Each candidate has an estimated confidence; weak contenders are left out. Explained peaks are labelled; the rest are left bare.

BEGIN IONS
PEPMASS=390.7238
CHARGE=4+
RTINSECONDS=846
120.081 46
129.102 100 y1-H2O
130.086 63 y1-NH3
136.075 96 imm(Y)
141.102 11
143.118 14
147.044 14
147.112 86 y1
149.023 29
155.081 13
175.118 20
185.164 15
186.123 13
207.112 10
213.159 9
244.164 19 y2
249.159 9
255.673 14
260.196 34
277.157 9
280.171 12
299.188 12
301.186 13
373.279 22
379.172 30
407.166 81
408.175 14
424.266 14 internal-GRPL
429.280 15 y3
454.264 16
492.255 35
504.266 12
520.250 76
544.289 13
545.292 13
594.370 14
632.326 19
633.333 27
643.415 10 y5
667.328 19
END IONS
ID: YGRPLLGC[Carbamidomethyl]TIK[Carbamidomethyl]PK
Assignment confidence: very weak, 35%
Observed mass: 1558.866 Da

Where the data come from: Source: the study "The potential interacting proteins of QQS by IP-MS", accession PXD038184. The sample was prepared from Arabidopsis thaliana. The sample: material: anthers; time: flower stage 12-15; extract: immunoprecipitate. Digest: trypsin. Fragmentation: HCD; instrument: LTQ.